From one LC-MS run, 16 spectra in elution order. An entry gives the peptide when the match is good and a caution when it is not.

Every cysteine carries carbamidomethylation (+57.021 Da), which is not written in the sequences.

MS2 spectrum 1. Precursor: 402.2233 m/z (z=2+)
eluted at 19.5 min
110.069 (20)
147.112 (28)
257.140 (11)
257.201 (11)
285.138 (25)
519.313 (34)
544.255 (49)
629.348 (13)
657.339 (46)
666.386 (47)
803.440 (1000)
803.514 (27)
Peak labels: {"y1": 147.11, "y5": 519.31, "y6": 666.39, "b2": 285.14, "b5": 544.26, "b6": 657.34, "a2": 257.14, "a6": 629.35, "precursor": 803.44, "imm H": 110.07}
Peptide call: HFSTAIK
How sure: very high, 99%
Mods: none

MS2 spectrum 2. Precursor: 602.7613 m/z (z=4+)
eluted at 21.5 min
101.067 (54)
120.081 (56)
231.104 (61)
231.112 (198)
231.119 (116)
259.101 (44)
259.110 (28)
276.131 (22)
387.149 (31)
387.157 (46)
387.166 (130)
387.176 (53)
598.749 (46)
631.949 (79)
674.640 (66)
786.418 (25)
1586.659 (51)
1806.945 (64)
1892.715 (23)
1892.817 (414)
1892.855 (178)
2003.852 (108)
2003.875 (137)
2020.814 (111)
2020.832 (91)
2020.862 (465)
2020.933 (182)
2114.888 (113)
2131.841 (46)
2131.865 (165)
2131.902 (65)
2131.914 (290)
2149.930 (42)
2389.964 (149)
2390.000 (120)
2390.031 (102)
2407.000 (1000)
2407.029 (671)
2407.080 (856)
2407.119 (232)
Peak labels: {"y6": 786.42, "y14": 1892.82, "y15³⁺": 674.64, "y16": 2149.93, "b2": 259.11, "b3": 387.17, "y15-H2O": 2003.85, "y16-H2O": 2131.91, "b16-H2O": 2114.89, "a2": 231.11, "imm F": 120.08}
Peptide call: [-17.0265]-QFQECQQHCHQQEQRPEK
How sure: low, 60%
Competing matches: something else (low, 40%)

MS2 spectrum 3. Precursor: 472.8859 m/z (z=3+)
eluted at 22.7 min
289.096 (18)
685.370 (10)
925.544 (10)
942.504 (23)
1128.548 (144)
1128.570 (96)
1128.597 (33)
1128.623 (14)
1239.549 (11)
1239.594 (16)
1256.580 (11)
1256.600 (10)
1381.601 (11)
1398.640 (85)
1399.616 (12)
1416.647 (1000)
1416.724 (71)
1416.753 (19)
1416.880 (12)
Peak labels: {"y5": 685.37, "y8": 1128.55, "y9": 1256.60, "b2": 289.10, "y9-NH3": 1239.59, "precursor": 1416.65}
Peptide call: CQWQEQRPER
How sure: high, 90%
Mods: only the fixed ones

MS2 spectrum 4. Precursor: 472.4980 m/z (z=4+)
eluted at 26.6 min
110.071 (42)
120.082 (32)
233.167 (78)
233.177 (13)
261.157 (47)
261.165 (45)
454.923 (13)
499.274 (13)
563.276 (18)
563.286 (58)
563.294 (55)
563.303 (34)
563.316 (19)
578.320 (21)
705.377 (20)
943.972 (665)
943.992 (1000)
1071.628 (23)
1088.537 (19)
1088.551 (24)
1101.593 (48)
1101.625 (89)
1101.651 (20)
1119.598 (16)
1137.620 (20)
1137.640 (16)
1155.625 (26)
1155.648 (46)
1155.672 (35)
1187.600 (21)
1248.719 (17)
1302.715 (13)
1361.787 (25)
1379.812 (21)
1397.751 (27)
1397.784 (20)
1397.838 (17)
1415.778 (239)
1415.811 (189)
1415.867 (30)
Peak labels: {"y4": 563.29, "b9": 1088.55, "precursor²⁺": 943.99, "imm H": 110.07}
Peptide call: DRNLPHQVQVHPQYR
How sure: low, 60%
Competing matches: something else (low, 40%)

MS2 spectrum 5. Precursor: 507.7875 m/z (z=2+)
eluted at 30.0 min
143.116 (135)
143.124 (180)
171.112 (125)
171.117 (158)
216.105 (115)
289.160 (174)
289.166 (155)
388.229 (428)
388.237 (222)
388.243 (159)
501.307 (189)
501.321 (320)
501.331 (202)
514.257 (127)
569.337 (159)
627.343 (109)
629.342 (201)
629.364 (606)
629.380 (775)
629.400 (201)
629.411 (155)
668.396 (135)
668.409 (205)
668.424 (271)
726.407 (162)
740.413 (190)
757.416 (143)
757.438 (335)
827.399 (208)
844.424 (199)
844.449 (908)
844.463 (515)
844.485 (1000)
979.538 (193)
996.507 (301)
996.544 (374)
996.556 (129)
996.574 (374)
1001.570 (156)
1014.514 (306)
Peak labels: {"y2": 289.16, "y3": 388.23, "y4": 501.32, "y5": 629.38, "y6": 757.44, "y7": 844.46, "b2": 171.11, "b5": 514.26, "b6": 627.34, "b7": 726.41, "y6-NH3": 740.41, "a2": 143.12}
Peptide call: GLSQQLVNR
How sure: very high, 99%
Mods: none

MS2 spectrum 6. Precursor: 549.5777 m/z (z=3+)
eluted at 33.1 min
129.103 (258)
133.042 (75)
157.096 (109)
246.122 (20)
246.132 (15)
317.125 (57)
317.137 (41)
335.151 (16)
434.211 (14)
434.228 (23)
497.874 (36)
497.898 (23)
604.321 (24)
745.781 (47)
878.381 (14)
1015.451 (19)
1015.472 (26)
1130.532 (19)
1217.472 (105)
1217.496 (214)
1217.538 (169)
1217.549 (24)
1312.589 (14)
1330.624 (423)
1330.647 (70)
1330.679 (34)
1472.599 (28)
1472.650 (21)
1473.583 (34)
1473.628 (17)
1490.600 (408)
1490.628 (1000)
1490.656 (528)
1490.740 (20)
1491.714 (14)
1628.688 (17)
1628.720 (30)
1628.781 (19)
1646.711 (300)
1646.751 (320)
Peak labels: {"y2": 335.15, "y3": 434.21, "y5": 604.32, "y7": 878.38, "y8": 1015.45, "y10": 1217.50, "y11": 1330.62, "y12": 1490.63, "b2": 157.10, "b3": 317.13, "b12": 1312.59, "b13": 1472.60, "y2-H2O": 317.14, "y12-NH3": 1473.58, "a2": 129.10, "precursor": 1646.71, "imm C(cam)": 133.04}
Peptide call: GVCLSDHNCGLVCR
How sure: very high, 99%
Mods: only the fixed ones

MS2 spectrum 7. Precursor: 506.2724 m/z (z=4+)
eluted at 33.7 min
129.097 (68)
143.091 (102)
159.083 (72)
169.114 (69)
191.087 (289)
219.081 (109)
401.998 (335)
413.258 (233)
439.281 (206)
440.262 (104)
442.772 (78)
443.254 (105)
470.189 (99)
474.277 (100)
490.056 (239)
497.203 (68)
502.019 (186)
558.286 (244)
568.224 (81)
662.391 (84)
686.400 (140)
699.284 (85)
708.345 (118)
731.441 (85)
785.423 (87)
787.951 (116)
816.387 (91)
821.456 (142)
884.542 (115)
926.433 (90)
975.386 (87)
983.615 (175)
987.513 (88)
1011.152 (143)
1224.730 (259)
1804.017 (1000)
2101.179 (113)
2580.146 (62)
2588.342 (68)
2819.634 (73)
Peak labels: {"y5": 558.29, "y8²⁺": 442.77, "y12": 1224.73, "y13²⁺": 662.39, "y15²⁺": 787.95, "y17": 1804.02, "b2": 219.08, "b6": 699.28, "b9": 926.43, "b5-NH3": 568.22, "a2": 191.09, "precursor-NH3⁴⁺": 502.02}
Peptide call: SMTQHNVGALVVVKPGEQK
How sure: high, 90%
Mods: none

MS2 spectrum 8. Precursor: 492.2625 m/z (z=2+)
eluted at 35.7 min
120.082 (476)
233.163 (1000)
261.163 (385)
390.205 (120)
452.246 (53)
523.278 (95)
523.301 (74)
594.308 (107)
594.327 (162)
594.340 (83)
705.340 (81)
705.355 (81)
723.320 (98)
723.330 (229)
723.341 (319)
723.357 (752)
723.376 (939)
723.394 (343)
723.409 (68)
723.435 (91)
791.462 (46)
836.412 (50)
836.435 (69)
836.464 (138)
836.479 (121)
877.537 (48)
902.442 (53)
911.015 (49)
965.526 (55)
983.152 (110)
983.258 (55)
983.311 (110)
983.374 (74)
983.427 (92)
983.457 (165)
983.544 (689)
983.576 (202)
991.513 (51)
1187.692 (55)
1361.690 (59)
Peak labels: {"y4": 452.25, "y5": 523.28, "y6": 594.33, "y7": 723.38, "y8": 836.46, "b2": 261.16, "b3": 390.21, "y7-H2O": 705.36, "a2": 233.16, "imm F": 120.08}
Peptide call: FLEAAAAYK
How sure: very high, 99%
Mods: none

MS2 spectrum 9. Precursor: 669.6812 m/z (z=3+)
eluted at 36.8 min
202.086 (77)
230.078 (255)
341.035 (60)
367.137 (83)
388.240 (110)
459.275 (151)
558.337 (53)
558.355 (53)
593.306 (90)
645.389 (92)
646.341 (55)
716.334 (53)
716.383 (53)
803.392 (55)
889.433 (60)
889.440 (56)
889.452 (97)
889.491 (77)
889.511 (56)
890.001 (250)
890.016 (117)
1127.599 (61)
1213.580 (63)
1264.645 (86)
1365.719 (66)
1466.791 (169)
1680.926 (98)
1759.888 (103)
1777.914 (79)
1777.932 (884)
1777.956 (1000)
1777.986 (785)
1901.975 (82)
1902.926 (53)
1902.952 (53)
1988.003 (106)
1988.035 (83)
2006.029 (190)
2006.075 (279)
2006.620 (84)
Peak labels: {"y5": 459.28, "y6": 558.34, "y13": 1127.60, "y15": 1365.72, "y16": 1466.79, "y18": 1680.93, "y19": 1777.96, "y19²⁺": 889.49, "b2": 230.08, "b15-H2O²⁺": 716.33, "a2": 202.09}
Peptide call: NDPTLTTHPAGVSASVAAAAR
How sure: high, 90%
Mods: none

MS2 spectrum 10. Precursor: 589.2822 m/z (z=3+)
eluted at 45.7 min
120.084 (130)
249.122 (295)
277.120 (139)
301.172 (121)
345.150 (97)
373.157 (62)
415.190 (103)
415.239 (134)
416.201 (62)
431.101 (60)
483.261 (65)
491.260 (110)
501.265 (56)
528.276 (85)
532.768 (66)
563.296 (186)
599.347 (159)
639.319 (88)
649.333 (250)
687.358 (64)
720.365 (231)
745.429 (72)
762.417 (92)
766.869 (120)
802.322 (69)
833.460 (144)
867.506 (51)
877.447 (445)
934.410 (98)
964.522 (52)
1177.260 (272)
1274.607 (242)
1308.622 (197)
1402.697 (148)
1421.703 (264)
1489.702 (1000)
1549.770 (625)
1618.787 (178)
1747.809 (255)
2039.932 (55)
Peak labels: {"y6": 720.37, "y7": 833.46, "y10": 1274.61, "y11": 1402.70, "y12": 1489.70, "b2": 277.12, "a2": 249.12}
Peptide call: FESQFYMISDTNKR
How sure: high, 90%
Mods: none

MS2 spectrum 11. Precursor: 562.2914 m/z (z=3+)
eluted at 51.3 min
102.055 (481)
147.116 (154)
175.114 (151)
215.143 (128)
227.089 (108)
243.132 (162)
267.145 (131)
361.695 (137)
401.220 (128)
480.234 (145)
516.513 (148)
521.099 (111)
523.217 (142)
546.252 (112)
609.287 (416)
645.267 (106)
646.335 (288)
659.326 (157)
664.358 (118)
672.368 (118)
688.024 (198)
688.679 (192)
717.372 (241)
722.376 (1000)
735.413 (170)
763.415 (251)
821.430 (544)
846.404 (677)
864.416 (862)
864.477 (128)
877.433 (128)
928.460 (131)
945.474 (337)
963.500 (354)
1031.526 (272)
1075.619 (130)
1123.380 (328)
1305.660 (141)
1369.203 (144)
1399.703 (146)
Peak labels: {"y5": 609.29, "y6": 722.38, "y6²⁺": 361.70, "y7": 821.43, "b2": 243.13, "b8": 864.42, "b9": 963.50, "b6-H2O": 646.34, "b7-H2O": 717.37, "b8-H2O": 846.40, "b9-H2O": 945.47, "a1": 102.06, "a2": 215.14}
Peptide call: EIVHANAEVLEDFAK
How sure: high, 90%
Mods: none

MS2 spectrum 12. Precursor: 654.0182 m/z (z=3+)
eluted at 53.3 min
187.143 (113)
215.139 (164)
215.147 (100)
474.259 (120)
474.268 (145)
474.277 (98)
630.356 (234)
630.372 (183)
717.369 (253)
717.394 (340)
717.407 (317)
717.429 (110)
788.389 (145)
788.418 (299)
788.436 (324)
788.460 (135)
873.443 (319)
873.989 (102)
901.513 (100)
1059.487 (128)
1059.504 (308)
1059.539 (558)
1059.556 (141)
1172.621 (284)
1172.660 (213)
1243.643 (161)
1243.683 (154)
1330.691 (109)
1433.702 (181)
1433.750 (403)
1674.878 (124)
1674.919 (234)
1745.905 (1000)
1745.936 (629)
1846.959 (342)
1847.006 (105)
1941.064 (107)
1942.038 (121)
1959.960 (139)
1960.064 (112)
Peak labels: {"y4": 474.27, "y6": 630.36, "y7": 717.39, "y8": 788.42, "y9": 901.51, "y17": 1674.88, "y18": 1745.91, "y18²⁺": 873.44, "y19": 1846.96, "b2": 215.14, "b11": 1059.54, "b12": 1172.62, "b13": 1243.64, "b14": 1330.69, "a2": 187.14}
Peptide call: LTAGMRPGGFALASGVGELR
How sure: high, 90%
Mods: none

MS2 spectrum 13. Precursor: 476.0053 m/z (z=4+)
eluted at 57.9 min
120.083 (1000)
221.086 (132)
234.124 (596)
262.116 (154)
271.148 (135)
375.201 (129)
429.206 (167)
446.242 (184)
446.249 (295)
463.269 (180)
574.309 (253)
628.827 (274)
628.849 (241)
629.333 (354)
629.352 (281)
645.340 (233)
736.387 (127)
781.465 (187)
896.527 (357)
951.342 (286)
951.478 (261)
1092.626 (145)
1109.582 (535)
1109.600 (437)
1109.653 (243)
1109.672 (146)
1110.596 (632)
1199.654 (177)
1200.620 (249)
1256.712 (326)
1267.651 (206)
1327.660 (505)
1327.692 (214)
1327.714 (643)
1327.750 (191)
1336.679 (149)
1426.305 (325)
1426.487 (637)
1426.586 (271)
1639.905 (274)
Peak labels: {"y6": 781.47, "y9": 1109.60, "y10²⁺": 628.85, "y11": 1327.71, "y14": 1639.91, "b2": 262.12, "b3": 375.20, "b4": 446.24, "b5": 574.31, "b6": 645.34, "b4-NH3": 429.21, "a2": 234.12, "imm F": 120.08, "y10²⁺ iso1": 629.35}
Peptide call: NFLAQAFNVDHDIIRK
How sure: high, 90%
Mods: none

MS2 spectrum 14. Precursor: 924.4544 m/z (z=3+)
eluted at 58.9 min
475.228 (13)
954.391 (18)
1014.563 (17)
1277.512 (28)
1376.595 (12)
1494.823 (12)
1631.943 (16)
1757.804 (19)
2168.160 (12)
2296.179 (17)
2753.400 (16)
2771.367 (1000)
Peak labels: {"y4": 475.23, "y8": 954.39, "y10": 1277.51, "y11": 1376.60, "y15": 1757.80, "b9": 1014.56, "b14": 1494.82, "precursor": 2771.37}
Peptide call: FRQGDIIALPQGVVHWSYNDGNER
How sure: low, 60%
Competing matches: something else (low, 40%)

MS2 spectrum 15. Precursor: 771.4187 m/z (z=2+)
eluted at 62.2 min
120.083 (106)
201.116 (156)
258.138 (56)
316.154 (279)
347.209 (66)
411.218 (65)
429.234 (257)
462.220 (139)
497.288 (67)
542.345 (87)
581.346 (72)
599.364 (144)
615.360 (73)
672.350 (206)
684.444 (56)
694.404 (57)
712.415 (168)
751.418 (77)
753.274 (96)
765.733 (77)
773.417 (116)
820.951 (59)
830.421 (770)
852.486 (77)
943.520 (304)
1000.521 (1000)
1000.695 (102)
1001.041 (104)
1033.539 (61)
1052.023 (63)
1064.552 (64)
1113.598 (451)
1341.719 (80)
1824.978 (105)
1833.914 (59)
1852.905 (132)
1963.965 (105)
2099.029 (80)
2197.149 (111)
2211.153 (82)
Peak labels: {"y6": 672.35, "y7": 773.42, "y8": 830.42, "y9": 943.52, "y10": 1000.52, "y11": 1113.60, "y13": 1341.72, "b3": 316.15, "b4": 429.23, "b7": 712.42, "b4-H2O": 411.22, "b7-H2O": 694.40, "b8-H2O": 751.42, "b9-H2O": 852.49}
Peptide call: SLDILGLGTGPEIEK
How sure: low, 55%
Competing matches: SLDILGLGTGPELEK (very low, 30%)
Leucine and isoleucine cannot be told apart here.

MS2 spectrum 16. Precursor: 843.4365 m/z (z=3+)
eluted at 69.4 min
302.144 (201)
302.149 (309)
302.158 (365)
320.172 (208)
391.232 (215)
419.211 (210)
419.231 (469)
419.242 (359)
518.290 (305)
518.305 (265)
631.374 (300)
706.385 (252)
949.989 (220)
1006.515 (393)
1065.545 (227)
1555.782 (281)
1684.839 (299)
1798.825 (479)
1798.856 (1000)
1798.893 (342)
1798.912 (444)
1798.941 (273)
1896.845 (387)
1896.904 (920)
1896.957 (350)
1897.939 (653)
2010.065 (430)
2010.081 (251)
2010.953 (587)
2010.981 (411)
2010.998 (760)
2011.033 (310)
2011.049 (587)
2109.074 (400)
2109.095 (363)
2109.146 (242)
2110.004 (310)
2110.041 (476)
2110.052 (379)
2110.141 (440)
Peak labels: {"y9": 1065.55, "y14": 1555.78, "y15": 1684.84, "y16": 1798.86, "y17": 1897.94, "y18": 2011.00, "y19": 2110.05, "b4": 419.23, "b5": 518.29, "b6": 631.37, "b3-H2O": 302.15, "a4": 391.23}
Peptide call: ATFVVLVNEGNGYVEMVSPHLPR
How sure: high, 90%
Mods: none

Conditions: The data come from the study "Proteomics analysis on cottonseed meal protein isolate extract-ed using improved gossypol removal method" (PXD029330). Biological source: Gossypium hirsutum. Recorded for this sample: material: cottonseed meal protein isolate; treatment: gossypol removal (phosphoric acid in ethanol). Cleavage enzyme: trypsin. Acquired on TripleTOF 6600.